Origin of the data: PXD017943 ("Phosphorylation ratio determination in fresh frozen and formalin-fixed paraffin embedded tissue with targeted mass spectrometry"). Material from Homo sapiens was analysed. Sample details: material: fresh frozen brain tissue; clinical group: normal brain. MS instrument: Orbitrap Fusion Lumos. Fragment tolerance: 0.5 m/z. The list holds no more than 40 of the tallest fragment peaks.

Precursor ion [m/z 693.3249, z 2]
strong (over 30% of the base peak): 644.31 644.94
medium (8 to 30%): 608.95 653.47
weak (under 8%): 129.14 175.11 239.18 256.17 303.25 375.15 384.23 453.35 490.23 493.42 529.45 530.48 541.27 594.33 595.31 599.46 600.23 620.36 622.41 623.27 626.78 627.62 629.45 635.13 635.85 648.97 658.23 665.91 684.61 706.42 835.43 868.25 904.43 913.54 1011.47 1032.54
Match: VRKS[Phospho]ESEDSIR
Confidence in the match: 0.90
Alternatives: VRKSES[Phospho]EDSIR (prob. 0.05)
Positional isomers that this scan does not fully resolve.
Molecular formula: C52H93N18O24P | Calculated monoisotopic mass: 1384.6348 Da | Precursor error: +0.3 ppm | Cleavages seen: 7 of 10 | Species: Homo sapiens | Order taken from the database: V1-R2, S6-E7, S9-I10
Matched peaks, taking the likeliest candidate: 175.11 [y1] | 239.18 [b2-NH3] | 256.17 [b2] | 375.15 [y3] | 384.23 [b3] | 453.35 [b4-H3PO4] | 490.23 [y4] | 644.31 [p-H3PO4 2+] | 706.42 [y6] | 835.43 [y7] | 904.43 [y8-H3PO4] | 913.54 [b8-H3PO4] | 1032.54 [y9-H3PO4]